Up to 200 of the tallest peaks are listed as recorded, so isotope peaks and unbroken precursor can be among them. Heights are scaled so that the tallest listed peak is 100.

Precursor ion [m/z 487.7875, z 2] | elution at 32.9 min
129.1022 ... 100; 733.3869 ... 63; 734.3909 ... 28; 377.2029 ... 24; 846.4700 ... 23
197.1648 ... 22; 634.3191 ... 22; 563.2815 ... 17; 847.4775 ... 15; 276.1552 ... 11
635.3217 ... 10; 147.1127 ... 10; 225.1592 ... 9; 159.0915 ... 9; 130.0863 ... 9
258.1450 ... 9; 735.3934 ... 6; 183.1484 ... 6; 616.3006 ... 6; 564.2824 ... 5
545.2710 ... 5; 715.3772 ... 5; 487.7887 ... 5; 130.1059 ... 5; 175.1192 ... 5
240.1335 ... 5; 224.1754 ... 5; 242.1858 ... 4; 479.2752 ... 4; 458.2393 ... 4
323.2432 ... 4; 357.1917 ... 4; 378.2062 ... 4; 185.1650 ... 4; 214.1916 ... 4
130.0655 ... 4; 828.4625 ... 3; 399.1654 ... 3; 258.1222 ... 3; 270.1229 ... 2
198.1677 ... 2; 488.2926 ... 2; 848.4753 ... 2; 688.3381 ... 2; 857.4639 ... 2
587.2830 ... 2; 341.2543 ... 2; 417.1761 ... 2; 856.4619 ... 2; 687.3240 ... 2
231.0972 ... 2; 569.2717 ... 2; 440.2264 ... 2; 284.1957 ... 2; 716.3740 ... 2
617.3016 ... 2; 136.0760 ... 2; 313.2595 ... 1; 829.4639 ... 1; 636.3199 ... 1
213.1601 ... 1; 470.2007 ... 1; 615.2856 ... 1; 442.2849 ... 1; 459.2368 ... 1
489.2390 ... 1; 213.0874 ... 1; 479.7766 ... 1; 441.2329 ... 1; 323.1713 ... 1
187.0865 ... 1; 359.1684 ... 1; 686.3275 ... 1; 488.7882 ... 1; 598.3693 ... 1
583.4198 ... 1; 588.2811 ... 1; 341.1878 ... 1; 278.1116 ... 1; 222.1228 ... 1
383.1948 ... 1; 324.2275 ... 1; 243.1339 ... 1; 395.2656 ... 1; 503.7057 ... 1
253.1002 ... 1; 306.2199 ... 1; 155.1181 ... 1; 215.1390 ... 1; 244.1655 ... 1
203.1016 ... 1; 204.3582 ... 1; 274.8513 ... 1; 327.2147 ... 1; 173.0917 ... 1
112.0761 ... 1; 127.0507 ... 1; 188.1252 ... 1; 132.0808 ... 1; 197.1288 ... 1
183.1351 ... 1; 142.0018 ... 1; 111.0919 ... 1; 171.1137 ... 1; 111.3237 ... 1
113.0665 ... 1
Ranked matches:
1. KIVAWTEK, 0.99
PTMs: none
Precursor mass error: +0.8 ppm
Share of listed intensity explained: 82%
Species: Homo sapiens
Order taken from the database: none
Marked peaks: 147.1127: y1; 276.1552: y2; 377.2029: y3; 563.2815: y4; 634.3191: y5; 733.3869: y6; 846.4700: y7; 242.1858: b2; 341.2543: b3; 598.3693: b5; 828.4625: b7; 129.1022: y1-H2O; 130.0863: y1-NH3; 258.1450: y2-H2O; 545.2710: y4-H2O; 715.3772: y6-H2O; 224.1754: b2-H2O; 225.1592: b2-NH3; 323.2432: b3-H2O; 324.2275: b3-NH3; 395.2656: b4-NH3; 214.1916: a2; 313.2595: a3; 479.2752: parent-NH3^2; 487.7887: parent^2; 171.1137: internal-VA; 185.1650: internal-IV-CO; 203.1016: internal-TE-CO; 213.0874: internal-TE-H2O; 213.1601: internal-IV; 231.0972: internal-TE; 258.1222: internal-AW; 284.1957: internal-IVA; 357.1917: internal-VAW; 359.1684: internal-AWT; 399.1654: internal-WTE-H2O; 417.1761: internal-WTE; 458.2393: internal-VAWT; 159.0915: imm(W); 130.1059: y1-H2O 13C; 378.2062: y3 13C; 479.7766: parent-NH3^2 13C; 488.2926: parent^2 13C; 564.2824: y4 13C; 635.3217: y5 13C; 636.3199: y5 13C2; 716.3740: y6-H2O 13C; 734.3909: y6 13C; 735.3934: y6 13C2; 829.4639: b7 13C; 847.4775: y7 13C; 848.4753: y7 13C2

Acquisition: The biological material was derived from Homo sapiens. Peptides were fragmented with HCD.